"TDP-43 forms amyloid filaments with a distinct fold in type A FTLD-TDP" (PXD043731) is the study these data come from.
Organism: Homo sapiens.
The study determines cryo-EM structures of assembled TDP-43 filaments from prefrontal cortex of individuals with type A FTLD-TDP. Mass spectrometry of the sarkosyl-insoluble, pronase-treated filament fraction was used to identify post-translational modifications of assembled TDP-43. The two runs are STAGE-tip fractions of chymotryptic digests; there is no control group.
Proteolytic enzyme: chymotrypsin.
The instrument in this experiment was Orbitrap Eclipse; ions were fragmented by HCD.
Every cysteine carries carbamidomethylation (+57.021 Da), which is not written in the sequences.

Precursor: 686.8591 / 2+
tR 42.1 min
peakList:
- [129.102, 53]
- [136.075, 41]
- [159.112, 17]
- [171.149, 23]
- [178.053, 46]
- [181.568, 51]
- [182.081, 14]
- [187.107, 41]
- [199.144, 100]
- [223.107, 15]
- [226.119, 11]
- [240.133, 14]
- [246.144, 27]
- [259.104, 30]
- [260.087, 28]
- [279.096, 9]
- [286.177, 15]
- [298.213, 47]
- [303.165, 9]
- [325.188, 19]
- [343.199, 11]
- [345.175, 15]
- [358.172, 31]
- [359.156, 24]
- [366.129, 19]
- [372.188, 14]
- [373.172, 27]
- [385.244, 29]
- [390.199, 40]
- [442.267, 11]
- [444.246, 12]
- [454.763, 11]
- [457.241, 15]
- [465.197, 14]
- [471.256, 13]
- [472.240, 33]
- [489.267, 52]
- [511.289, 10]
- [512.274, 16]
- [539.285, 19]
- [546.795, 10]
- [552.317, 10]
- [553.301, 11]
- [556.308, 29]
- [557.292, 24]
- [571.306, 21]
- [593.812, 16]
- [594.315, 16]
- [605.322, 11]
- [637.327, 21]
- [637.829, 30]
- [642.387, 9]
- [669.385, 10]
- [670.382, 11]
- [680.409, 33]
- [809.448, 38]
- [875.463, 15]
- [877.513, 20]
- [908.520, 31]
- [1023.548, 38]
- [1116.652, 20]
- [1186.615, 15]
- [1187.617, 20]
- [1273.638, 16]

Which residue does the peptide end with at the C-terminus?
Tyrosine (Y)

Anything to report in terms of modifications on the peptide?
Yes, the peptide carries deamidation on Q6.

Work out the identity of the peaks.
182.081 y1+ | 552.317 y4+ | 680.409 y5+ | 809.448 y6+ | 908.520 y7+ | 454.763 y7++ | 1023.548 y8+ | 512.274 y8++ | 1186.615 y9+ | 593.812 y9++ | 1273.638 y10+ | 637.327 y10++ | 187.107 b2+ | 465.197 b4+ | 159.112 a2+ | 366.129 int(SYD) | 472.240 int(DVQ[+0.9840]K) | 136.075 imm Y | 594.315 y9++ isotope | 637.829 y10++ isotope | 1187.617 y9+ isotope

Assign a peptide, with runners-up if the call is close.
VSYDVQ[+0.9840]KRTIY (0.99)

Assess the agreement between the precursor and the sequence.
theoretical_mz=686.8590; error=+0.2 ppm.

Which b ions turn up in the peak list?
b2 and b4.

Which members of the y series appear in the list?
y1, y4, y5, y6, y7, y8, y9 and y10.